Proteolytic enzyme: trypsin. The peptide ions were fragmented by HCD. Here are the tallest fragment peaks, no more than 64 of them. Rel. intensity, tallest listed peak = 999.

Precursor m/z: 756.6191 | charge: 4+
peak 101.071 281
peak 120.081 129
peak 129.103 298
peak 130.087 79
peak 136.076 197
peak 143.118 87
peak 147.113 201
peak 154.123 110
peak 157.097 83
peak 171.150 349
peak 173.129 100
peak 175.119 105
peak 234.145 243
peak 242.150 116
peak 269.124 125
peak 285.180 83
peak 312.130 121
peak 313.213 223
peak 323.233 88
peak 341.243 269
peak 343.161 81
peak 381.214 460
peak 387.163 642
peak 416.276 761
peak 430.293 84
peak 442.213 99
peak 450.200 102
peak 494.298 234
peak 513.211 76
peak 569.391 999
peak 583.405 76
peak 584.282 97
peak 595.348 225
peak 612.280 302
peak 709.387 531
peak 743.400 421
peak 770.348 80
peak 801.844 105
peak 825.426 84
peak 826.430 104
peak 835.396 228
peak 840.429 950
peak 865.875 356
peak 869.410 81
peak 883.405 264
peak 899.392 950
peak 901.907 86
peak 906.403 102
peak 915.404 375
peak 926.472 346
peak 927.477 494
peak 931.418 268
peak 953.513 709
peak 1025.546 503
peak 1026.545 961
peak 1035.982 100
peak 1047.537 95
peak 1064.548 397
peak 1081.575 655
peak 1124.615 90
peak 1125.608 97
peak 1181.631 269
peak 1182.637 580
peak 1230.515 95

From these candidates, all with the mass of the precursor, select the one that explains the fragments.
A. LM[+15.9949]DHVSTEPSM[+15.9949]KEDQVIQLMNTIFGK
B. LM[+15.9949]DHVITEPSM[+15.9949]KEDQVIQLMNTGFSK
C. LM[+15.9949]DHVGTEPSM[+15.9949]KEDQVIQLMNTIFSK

LM[+15.9949]DHVGTEPSM[+15.9949]KEDQVIQLMNTIFSK, choice C. In terms of matched b and y ions, the counts are 3 for A, 5 for B and 19 for C.

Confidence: 99%
Annotated peaks:
  101.071 imm(Q)
  120.081 imm(F)
  129.103 y1-H2O+
  130.087 y1-NH3+
  147.113 y1+
  157.097 int. VG
  234.145 y2+
  242.150 int. IQ
  343.161 int. DQV
  381.214 y3+
  450.200 b8++
  494.298 y4+
  513.211 b4+
  584.282 a5+
  595.348 y5+
  612.280 b5+
  709.387 y6+
  770.348 b7+
  801.844 b14++
  835.396 b8-CH4SO+
  840.429 y7+
  865.875 b15++
  899.392 b8+
  906.403 b16-H2O++
  915.404 b16++
  953.513 y8+
  1035.982 b18++
  1064.548 y9-NH3+
  1081.575 y9+
  1230.515 b11+